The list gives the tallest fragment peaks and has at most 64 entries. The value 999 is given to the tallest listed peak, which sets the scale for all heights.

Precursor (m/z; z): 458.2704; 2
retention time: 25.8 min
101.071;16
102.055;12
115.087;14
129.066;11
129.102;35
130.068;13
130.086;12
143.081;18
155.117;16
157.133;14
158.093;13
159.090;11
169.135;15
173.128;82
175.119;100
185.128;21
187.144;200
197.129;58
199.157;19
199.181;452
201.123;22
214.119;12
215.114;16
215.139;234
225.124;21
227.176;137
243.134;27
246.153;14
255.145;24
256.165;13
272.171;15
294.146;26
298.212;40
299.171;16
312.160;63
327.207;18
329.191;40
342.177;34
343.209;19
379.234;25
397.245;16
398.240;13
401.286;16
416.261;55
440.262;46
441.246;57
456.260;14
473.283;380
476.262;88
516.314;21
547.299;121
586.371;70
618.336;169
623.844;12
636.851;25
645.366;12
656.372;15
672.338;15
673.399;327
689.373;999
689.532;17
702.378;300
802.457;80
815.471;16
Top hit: LIAAAFGPR, probability 0.45; LLAAAFGPR, probability 0.45
The sequence fits with Ile and with Leu.
Peak assignments (top candidate):
175.119	y1
272.171	y2
329.191	y3
476.262	y4
547.299	y5
618.336	y6
689.373	y7
802.457	y8
227.176	b2
298.212	b3
158.093	y1-NH3
255.145	y2-NH3
199.181	a2
115.087	internal-AA-CO
143.081	internal-AA
157.133	internal-IA-CO
185.128	internal-IA
214.119	internal-AAA
256.165	internal-IAA

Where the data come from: Species sampled: Akkermansia muciniphila ATCC BAA-835. Sample conditions: strain: MucT (ATCC BAA-835); material: cells; medium: basal medium; treatment: vehicle control; time: 12 h. Proteins were digested with trypsin. Instrument: Orbitrap Exploris 480 (fragmentation by HCD).